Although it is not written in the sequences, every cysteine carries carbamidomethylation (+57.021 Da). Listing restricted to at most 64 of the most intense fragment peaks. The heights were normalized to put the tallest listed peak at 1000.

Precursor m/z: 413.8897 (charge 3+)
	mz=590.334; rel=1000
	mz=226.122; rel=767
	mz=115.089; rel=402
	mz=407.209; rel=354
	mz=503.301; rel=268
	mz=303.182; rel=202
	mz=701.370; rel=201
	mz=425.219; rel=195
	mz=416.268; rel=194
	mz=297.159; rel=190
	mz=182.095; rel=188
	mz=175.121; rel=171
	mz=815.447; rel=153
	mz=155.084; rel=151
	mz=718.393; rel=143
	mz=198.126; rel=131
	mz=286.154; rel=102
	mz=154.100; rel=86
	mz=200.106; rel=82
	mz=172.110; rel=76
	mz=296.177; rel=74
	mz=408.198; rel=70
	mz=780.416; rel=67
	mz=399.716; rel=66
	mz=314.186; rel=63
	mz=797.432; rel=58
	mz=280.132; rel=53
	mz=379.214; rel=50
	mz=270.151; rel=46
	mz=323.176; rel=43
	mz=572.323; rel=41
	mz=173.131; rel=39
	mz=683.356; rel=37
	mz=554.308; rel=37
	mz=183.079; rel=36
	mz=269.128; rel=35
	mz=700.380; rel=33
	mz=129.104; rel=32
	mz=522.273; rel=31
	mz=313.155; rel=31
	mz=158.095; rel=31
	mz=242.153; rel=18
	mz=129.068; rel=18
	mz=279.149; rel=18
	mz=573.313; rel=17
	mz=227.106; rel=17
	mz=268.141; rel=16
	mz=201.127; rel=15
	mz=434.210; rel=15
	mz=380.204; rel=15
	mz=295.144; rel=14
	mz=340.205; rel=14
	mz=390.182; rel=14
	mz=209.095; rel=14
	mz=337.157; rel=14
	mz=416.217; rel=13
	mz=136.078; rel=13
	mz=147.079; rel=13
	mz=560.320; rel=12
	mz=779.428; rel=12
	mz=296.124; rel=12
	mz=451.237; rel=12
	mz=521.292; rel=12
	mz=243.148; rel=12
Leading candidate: QAPQPQSSLQR - very high, 99%
Modifications: none
Calculated mass: 1238.6367 Da
Mass error: +8.5 ppm
Protein match: Transcriptional repressor p66-beta (GATAD2B, Q8WXI9)
Residues: 510-520
Taxon: Homo sapiens
Observed mass: 1238.647 Da
Order not shown by the fragments: Q1-A2
Marked peaks:
	mz=590.334; rel=1000; assignment=y5
	mz=226.122; rel=767; assignment=int PQ
	mz=115.089; rel=402; assignment=?
	mz=407.209; rel=354; assignment=b4-H2O
	mz=503.301; rel=268; assignment=y4
	mz=303.182; rel=202; assignment=y2
	mz=701.370; rel=201; assignment=y6-NH3
	mz=425.219; rel=195; assignment=b4
	mz=416.268; rel=194; assignment=y3
	mz=297.159; rel=190; assignment=b3
	mz=182.095; rel=188; assignment=b2-H2O
	mz=175.121; rel=171; assignment=y1
	mz=815.447; rel=153; assignment=y7
	mz=155.084; rel=151; assignment=?
	mz=718.393; rel=143; assignment=y6
	mz=198.126; rel=131; assignment=int PQ-CO
	mz=286.154; rel=102; assignment=y2-NH3
	mz=154.100; rel=86; assignment=?
	mz=200.106; rel=82; assignment=b2
	mz=172.110; rel=76; assignment=a2
	mz=296.177; rel=74; assignment=?
	mz=408.198; rel=70; assignment=b4-NH3
	mz=780.416; rel=67; assignment=?
	mz=399.716; rel=66; assignment=y7-NH3^2+
	mz=314.186; rel=63; assignment=?
	mz=797.432; rel=58; assignment=y7-H2O
	mz=280.132; rel=53; assignment=b3-NH3
	mz=379.214; rel=50; assignment=?
	mz=270.151; rel=46; assignment=?
	mz=323.176; rel=43; assignment=int PQP
	mz=572.323; rel=41; assignment=y5-H2O
	mz=173.131; rel=39; assignment=int SL-CO
	mz=683.356; rel=37; assignment=?
	mz=554.308; rel=37; assignment=?
	mz=183.079; rel=36; assignment=b2-NH3
	mz=269.128; rel=35; assignment=?
	mz=700.380; rel=33; assignment=y6-H2O
	mz=129.104; rel=32; assignment=?
	mz=522.273; rel=31; assignment=b5
	mz=313.155; rel=31; assignment=int PQS
	mz=158.095; rel=31; assignment=y1-NH3
	mz=242.153; rel=18; assignment=int LQ
	mz=129.068; rel=18; assignment=?
	mz=279.149; rel=18; assignment=b3-H2O
	mz=573.313; rel=17; assignment=y5-NH3
	mz=227.106; rel=17; assignment=?
	mz=268.141; rel=16; assignment=?
	mz=201.127; rel=15; assignment=int SL
	mz=434.210; rel=15; assignment=?
	mz=380.204; rel=15; assignment=?
	mz=295.144; rel=14; assignment=int PQS-H2O
	mz=340.205; rel=14; assignment=?
	mz=390.182; rel=14; assignment=?
	mz=209.095; rel=14; assignment=?
	mz=337.157; rel=14; assignment=?
	mz=416.217; rel=13; assignment=int QSSL
	mz=136.078; rel=13; assignment=?
	mz=147.079; rel=13; assignment=?
	mz=560.320; rel=12; assignment=?
	mz=779.428; rel=12; assignment=?
	mz=296.124; rel=12; assignment=?
	mz=451.237; rel=12; assignment=int PQPQ
	mz=521.292; rel=12; assignment=?
	mz=243.148; rel=12; assignment=y4-H2O^2+

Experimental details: The biological source of the sample is Homo sapiens. Protein digestion was performed with trypsin. Fragmentation: HCD.